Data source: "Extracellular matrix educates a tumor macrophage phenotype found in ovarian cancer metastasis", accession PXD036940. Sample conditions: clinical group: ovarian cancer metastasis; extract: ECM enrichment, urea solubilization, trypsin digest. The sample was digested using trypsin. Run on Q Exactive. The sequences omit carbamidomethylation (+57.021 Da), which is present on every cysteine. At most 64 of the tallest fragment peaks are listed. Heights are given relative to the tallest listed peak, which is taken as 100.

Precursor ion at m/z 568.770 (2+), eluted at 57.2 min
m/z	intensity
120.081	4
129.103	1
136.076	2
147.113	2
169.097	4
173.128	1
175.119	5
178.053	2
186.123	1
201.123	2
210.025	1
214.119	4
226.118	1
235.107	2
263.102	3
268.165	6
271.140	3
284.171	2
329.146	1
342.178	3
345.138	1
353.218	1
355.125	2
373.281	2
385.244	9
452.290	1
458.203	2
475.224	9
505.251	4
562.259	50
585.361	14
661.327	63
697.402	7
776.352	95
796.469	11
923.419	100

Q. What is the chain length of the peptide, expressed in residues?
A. 11 amino acid residues.

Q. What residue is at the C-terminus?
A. That is arginine (R).

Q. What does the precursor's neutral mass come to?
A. Computed: 1135.525 Da. Method: (m/z − 1.00728) × 2.

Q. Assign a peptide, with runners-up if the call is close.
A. GGVFDVSNADR (prob. 99%)

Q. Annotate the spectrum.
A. y8 (923.42) | b8 (776.35) | y6 (661.33) | y5 (562.26) | y4 (475.22) | y1 (175.12) | b3 (214.12) | Imm-F (120.08) | internal FD (263.10) | b5-18 (458.20) | internal FD-28 (235.11) | a3 (186.12)

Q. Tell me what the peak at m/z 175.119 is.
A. Ion y1 is the peak at m/z 175.119: the last residue (R), charge 1+.

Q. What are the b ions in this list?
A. b3 and b8.